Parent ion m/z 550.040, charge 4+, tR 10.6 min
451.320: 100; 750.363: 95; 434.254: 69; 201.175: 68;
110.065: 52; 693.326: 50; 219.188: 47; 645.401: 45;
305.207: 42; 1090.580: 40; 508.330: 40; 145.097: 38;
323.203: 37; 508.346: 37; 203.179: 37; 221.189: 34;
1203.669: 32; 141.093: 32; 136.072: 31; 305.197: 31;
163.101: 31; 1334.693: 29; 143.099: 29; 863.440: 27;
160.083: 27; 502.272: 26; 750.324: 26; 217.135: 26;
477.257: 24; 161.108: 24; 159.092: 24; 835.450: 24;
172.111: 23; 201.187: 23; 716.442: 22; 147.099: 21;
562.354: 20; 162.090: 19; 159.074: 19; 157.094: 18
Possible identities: {"[+304.2054]-EGSDGIMLSGETAHGK[+304.2054]": "99%"}
Mods: an iTRAQ 8-plex tag on the N-terminus and an iTRAQ 8-plex tag on K16 | Monoisotopic mass: 2196.1306 Da | Backbone bonds with an ion: 11 of 15 | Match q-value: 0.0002 | From protein: Pyruvate kinase (DS421_19g676130, A0A6B9VHT6) | Location: 408-423 | Protein's organism: Arachis hypogaea | Precursor neutral mass: 2196.131 Da | Stretches of unproven order: G2-D4, G10-T12
Fragment annotation: 451.320 [y1 +K[+304.2054]]; 508.346 [y2 +G]; 645.401 [y3 +H]; 323.203 [y3^2+]; 716.442 [y4 +A]; 502.272 [y7^2+ +GET]; 1090.580 [y8 +S]; 1203.669 [y9 +L]; 1334.693 [y10 +M]; 434.254 [b1 +[+304.2054]-E]; 693.326 [b4 +GSD]; 750.363 [b5 +G]; 863.440 [b6 +I]; 835.450 [a6]

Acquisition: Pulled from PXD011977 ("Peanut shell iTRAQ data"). The specimen is from Arachis hypogaea. The sample: run type: fraction series; material: shell; extract: high-pH reversed-phase peptide fraction; itraq channels: mixed treatment conditions. Digestion was done with trypsin. The mass spectrometer was TripleTOF 5600.